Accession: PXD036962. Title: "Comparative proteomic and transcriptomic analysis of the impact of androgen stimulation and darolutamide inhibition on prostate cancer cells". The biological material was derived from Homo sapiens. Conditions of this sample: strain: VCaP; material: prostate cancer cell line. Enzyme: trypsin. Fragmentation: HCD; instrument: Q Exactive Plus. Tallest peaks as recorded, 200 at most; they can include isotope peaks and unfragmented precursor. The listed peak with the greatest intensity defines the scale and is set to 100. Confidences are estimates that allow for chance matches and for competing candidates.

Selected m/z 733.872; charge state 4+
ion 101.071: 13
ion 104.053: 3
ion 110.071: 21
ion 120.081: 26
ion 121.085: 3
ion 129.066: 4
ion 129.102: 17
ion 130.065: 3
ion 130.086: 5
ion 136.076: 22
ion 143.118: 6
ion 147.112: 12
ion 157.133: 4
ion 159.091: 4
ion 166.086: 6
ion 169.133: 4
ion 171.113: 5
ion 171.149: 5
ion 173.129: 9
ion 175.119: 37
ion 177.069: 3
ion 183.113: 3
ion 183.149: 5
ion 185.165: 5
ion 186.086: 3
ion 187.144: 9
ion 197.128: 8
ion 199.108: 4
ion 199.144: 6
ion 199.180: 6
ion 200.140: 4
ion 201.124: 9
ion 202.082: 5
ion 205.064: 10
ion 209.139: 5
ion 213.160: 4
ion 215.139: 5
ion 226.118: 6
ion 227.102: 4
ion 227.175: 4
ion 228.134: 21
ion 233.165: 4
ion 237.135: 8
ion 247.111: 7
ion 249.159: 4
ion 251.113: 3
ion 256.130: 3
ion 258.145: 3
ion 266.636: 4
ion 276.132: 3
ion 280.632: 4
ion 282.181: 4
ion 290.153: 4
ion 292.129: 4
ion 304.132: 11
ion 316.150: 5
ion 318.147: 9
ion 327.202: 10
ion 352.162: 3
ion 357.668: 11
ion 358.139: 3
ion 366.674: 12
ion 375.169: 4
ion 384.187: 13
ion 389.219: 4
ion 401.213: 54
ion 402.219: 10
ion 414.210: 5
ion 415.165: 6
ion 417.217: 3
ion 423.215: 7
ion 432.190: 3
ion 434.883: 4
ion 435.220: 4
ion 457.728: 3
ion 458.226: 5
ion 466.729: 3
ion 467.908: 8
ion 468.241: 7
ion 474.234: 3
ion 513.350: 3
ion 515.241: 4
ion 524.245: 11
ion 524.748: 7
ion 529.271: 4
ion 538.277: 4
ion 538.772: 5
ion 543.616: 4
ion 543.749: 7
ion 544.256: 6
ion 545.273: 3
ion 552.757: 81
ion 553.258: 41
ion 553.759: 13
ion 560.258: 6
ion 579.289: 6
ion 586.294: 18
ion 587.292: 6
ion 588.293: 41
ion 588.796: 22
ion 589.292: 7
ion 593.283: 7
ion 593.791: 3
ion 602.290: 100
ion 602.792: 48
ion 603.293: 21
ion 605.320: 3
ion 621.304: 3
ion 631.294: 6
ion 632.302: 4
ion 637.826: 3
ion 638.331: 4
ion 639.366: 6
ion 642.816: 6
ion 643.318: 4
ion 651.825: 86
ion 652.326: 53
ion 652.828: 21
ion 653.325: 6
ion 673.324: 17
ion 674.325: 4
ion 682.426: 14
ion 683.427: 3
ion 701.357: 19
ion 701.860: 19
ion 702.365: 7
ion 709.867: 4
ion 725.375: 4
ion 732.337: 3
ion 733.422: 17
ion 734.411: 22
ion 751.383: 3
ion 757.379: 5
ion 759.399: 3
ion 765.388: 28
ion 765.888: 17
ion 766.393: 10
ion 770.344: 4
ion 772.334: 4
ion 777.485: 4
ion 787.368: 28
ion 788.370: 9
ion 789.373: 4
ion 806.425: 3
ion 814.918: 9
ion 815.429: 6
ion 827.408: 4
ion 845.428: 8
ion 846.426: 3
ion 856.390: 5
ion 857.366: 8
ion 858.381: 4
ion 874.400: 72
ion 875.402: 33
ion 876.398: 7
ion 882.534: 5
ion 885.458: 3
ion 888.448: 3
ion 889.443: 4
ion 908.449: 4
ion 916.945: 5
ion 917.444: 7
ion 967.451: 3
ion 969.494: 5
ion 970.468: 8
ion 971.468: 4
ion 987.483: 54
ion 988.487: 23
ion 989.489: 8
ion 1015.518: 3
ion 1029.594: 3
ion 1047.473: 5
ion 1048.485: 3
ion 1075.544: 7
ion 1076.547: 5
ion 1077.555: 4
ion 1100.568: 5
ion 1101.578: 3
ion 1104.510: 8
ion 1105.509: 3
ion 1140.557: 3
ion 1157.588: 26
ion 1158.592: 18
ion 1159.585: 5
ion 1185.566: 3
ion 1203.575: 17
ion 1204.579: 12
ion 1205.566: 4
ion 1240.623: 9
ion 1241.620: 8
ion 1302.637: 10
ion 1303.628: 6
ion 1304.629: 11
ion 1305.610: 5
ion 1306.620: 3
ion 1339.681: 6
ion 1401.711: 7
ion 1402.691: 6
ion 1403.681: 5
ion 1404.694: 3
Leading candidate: HVDAHATLSDGVVVQVM(ox)GLLSNSGQPER (prob. 99%)
Modified residues: oxidation on M17
Source protein: Ras GTPase-activating protein-binding protein 2 (G3BP2, Q9UN86)
Species: Homo sapiens
Order taken from the database: H1-V2, A4-H5, P26-E27
Peak labels:
175.119 → y1
401.213 → y3
529.271 → y4
586.294 → y5
673.324 → y6
787.368 → y7
874.400 → y8
987.483 → y9
1100.568 → y10
1157.588 → y11
1304.629 → y12
237.135 → b2
352.162 → b3
560.258 → b5
280.632 → b5^2+
631.294 → b6
316.150 → b6^2+
366.674 → b7^2+
845.428 → b8
423.215 → b8^2+
466.729 → b9^2+
524.245 → b10^2+
1104.510 → b11
552.757 → b11^2+
1203.575 → b12
602.290 → b12^2+
1302.637 → b13
651.825 → b13^2+
434.883 → b13^3+
1401.711 → b14
701.357 → b14^2+
467.908 → b14^3+
765.388 → b15^2+
814.918 → b16^2+
543.616 → b16^3+
916.945 → b18^2+
384.187 → y3-17
770.344 → y7-17
856.390 → y8-18
857.366 → y8-17
1140.557 → y11-17
1240.623 → y12-64
757.379 → y14-18^2+
357.668 → b7-18^2+
827.408 → b8-18
414.210 → b8-18^2+
457.728 → b9-18^2+
515.241 → b10-18^2+
543.749 → b11-18^2+
1185.566 → b12-18
593.283 → b12-18^2+
642.816 → b13-18^2+
209.139 → a2
143.118 → internal-GL-28
171.113 → internal-GL
171.149 → internal-VV-28
173.129 → internal-LS-28
177.069 → internal-M(ox)G-28
183.113 → internal-LS-18
186.086 → internal-GQ
187.144 → internal-TL-28
197.128 → internal-TL-18
199.108 → internal-PE-28
199.144 → internal-VV
199.180 → internal-LL-28
200.140 → internal-VQ-28
201.124 → internal-LS
202.082 → internal-SN
205.064 → internal-M(ox)G
215.139 → internal-TL
226.118 → internal-QP
227.102 → internal-PE
227.175 → internal-LL
228.134 → internal-VQ
247.111 → internal-VM(ox)
304.132 → internal-VM(ox)G
318.147 → internal-M(ox)GL
327.202 → internal-VVQ
375.169 → internal-QVM(ox)
417.217 → internal-VM(ox)GL
432.190 → internal-QVM(ox)G
474.234 → internal-VQVM(ox)
101.071 → Imm-Q
104.053 → Imm-M
110.071 → Imm-H
402.219 → y3 isotope
435.220 → b13^3+ isotope
468.241 → b14^3+ isotope
524.748 → b10^2+ isotope
544.256 → b11-18^2+ isotope
553.258 → b11^2+ isotope
553.759 → b11^2+ 2nd isotope
587.292 → y5 isotope
602.792 → b12^2+ isotope
603.293 → b12^2+ 2nd isotope
632.302 → b6 isotope
643.318 → b13-18^2+ isotope
652.326 → b13^2+ isotope
652.828 → b13^2+ 2nd isotope
653.325 → b13^2+ 3rd isotope
674.325 → y6 isotope
701.860 → b14^2+ isotope
702.365 → b14^2+ 2nd isotope
765.888 → b15^2+ isotope
766.393 → b15^2+ 2nd isotope
788.370 → y7 isotope
789.373 → y7 2nd isotope
846.426 → b8 isotope
875.402 → y8 isotope
876.398 → y8 2nd isotope
917.444 → b18^2+ isotope
988.487 → y9 isotope
989.489 → y9 2nd isotope
1101.578 → y10 isotope
1105.509 → b11 isotope
1158.592 → y11 isotope
1159.585 → y11 2nd isotope
1204.579 → b12 isotope
1241.620 → y12-64 isotope